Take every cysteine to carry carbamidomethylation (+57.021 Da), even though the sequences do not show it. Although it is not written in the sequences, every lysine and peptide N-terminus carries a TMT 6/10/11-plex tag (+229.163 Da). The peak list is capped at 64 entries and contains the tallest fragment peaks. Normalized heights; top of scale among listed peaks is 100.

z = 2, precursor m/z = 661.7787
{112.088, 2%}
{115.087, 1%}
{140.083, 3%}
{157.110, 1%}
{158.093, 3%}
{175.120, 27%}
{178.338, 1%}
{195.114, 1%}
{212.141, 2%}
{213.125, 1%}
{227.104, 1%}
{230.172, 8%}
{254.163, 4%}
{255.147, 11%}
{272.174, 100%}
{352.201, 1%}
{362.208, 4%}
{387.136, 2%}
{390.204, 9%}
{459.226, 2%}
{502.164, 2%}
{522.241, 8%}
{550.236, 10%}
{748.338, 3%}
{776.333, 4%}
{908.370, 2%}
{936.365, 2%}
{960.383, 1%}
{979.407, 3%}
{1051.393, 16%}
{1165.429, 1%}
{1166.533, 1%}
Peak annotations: 112.09: imm R-NH3 | 157.11: y1-H2O | 158.09: y1-NH3 | 175.12: y1 | 227.10: int PE | 230.17: whole tag | 254.16: y2-H2O | 255.15: y2-NH3 | 272.17: y2 | 362.21: a1 | 387.14: int CPE | 390.20: b1 | 502.16: int PECD | 522.24: a2 | 550.24: b2 | 748.34: a4 | 776.33: b4 | 908.37: a5 | 936.37: b5 | 1051.39: b6
ID: CCPECDPR (0.99)
Mods: only the fixed ones
Calculated monoisotopic mass: 1321.5416 Da
Precursor error: +0.9 ppm
Matched intensity: 92%
Backbone bonds with an ion: 6 of 7
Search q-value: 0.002
Observed mass: 1321.543 Da
Residues whose order the peaks leave open: P3-E4

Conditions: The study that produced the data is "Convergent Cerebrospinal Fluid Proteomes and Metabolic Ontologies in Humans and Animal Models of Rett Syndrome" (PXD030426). Species in the dataset: Homo sapiens and Rattus norvegicus. Protease: trypsin. MS2 spectra: HCD, acquired on Orbitrap Fusion Lumos.